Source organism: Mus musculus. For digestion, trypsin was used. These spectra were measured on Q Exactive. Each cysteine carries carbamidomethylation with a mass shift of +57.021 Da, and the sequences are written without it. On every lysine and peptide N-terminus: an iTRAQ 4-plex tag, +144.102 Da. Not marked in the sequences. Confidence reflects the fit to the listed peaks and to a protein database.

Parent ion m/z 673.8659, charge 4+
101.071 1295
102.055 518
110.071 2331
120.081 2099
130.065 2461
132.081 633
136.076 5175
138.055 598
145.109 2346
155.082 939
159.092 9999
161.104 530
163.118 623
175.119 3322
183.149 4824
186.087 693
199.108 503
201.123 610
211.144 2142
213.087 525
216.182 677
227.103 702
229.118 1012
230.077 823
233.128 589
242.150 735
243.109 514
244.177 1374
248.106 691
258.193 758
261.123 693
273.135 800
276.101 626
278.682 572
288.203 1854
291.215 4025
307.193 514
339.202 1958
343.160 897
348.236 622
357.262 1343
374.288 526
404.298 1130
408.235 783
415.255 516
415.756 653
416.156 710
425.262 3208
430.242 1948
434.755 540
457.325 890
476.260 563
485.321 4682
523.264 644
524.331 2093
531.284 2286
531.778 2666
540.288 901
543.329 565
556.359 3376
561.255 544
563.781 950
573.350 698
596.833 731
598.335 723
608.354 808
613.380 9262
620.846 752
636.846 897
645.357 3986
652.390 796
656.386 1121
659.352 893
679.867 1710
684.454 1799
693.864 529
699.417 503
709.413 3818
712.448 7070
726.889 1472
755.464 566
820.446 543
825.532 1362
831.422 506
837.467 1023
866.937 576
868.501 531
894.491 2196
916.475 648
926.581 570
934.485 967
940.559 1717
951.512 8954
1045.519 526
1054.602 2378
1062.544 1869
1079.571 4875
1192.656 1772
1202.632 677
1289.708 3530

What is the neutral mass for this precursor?
Taking the proton mass 1.00728 off the m/z and then multiplying by 4 gives 2691.434 Da.

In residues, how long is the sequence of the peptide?
It has 23 residues.

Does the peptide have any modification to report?
Modifications to report: none.

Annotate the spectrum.
imm(Q)	101.071
imm(H)	110.071
imm(Y)	136.076
intact tag	145.109
imm(W)	159.092
y1	175.119
internal PL-CO	183.149
internal QG	186.087
internal LD-CO	201.123
internal PL	211.144
a1	216.182
internal LD	229.118
internal DN	230.077
internal YP-CO	233.128
internal LQ	242.150
internal QGG	243.109
b1	244.177
internal YP	261.123
y2	288.203
internal PLQ	339.202
internal LDN	343.160
b2	357.262
y3-NH3	408.235
internal DNW	416.156
y3	425.262
a3	457.325
y9^2+	476.260
b3	485.321
y4	524.331
y10-NH3^2+	531.778
y10^2+	540.288
b4	556.359
y11^2+	596.833
b5	613.380
y12-NH3^2+	636.846
y12^2+	645.357
y5	652.390
a6	684.454
y6	709.413
b6	712.448
y13^2+	726.889
y7-NH3	820.446
b7	825.532
y7	837.467
y8	894.491
y9-NH3	934.485
b8	940.559
y9	951.512
b9	1054.602
y10-NH3	1062.544
y10	1079.571
y11	1192.656
y12	1289.708

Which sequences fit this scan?
1. VLQAGVLDNWYPLQGGQGQVHLR (almost certain, 99%)